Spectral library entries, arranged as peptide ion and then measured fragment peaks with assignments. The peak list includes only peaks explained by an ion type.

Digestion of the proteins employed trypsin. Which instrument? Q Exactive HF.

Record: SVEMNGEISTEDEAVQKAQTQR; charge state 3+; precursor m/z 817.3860
159.11,999 = a2
172.07,114 = int NG
175.12,233 = y1
187.07,67 = int GE
187.11,527 = b2
200.14,125 = int KA
201.12,52 = int IS
228.13,104 = int VQ
301.11,189 = int NGE
316.11,54 = int DEA
316.15,292 = b3
404.22,116 = y3
432.15,50 = int EMNG
532.28,148 = y4
603.32,315 = y5
637.32,61 = y11²⁺
731.42,244 = y6
752.37,66 = y13²⁺
787.39,57 = y14-NH3²⁺
795.88,148 = y14²⁺
842.44,62 = y7-NH3
852.43,58 = y15²⁺
859.47,340 = y7
945.45,53 = y17²⁺
958.54,173 = y8
1029.58,170 = y9
1158.61,96 = y10
1273.64,117 = y11
1402.69,100 = y12
1503.73,77 = y13
1590.77,142 = y14
Match confidence: 99%

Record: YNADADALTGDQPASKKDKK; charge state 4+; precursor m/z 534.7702
129.10,999 = y1-H2O
130.09,140 = y1-NH3
136.08,731 = immonium Y
147.11,193 = y1
256.13,58 = int PAS
258.11,75 = int ADA
261.09,112 = b2-NH3
274.10,151 = int TGD
275.21,276 = y2
278.11,184 = b2
301.11,125 = int NAD
349.15,75 = b3
372.22,67 = y3-H2O
373.14,85 = int ADAD
384.22,104 = int PASK
390.23,93 = y3
447.15,69 = b4-NH3
506.79,97 = y9-NH3²⁺
512.32,63 = int PASKK
518.33,98 = y4
646.42,70 = y5
650.24,157 = b6
651.85,78 = y12²⁺
721.28,75 = b7
733.45,112 = y6
804.49,75 = y7
883.54,81 = y8-H2O
901.54,532 = y8
Match confidence: 99%

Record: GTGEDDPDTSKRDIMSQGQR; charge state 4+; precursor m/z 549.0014
131.08,455 = a2
141.07,621 = b2-H2O
158.09,189 = y1-NH3
159.08,733 = b2
175.12,999 = y1
198.09,169 = b3-H2O
216.10,218 = b3
314.13,178 = int PDT
360.20,221 = y3
488.26,118 = y4
540.26,215 = y14³⁺
575.29,288 = y5
703.86,410 = y12²⁺
706.33,231 = y6
761.37,244 = y13²⁺
801.39,137 = y14-NH3²⁺
809.90,695 = y14²⁺
819.41,143 = y7
Match confidence: 99%